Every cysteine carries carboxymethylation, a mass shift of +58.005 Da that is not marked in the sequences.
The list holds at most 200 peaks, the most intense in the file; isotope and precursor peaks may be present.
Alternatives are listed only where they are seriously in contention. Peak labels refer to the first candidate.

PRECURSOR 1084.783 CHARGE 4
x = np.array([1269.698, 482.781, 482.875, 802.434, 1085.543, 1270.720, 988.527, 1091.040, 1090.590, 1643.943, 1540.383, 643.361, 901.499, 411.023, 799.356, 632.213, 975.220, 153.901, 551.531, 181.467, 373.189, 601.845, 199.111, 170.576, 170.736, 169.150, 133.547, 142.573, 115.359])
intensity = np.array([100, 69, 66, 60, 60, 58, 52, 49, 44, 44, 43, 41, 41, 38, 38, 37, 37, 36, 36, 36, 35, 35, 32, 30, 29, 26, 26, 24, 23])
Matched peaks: y12 = 1269.698; y7 = 802.434; y9 = 988.527; y8 = 901.499; b15-H2O^2+ = 799.356; int(PFQ) = 373.189
Suggested sequence: KQNEQEQAELDGTSGLAELDPEPTNPFQPIASVIIENEGK
Probability: 60%
Precursor neutral mass: 4335.103 Da

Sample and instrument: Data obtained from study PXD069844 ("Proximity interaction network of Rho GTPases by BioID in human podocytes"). Material from Homo sapiens was analysed. Recorded for this sample: material: immortalized podocytes, streptavidin pulldown; treatment: BioID bait Rac1; genotype: wild type. The proteins underwent trypsin digestion. The data come from Orbitrap Fusion.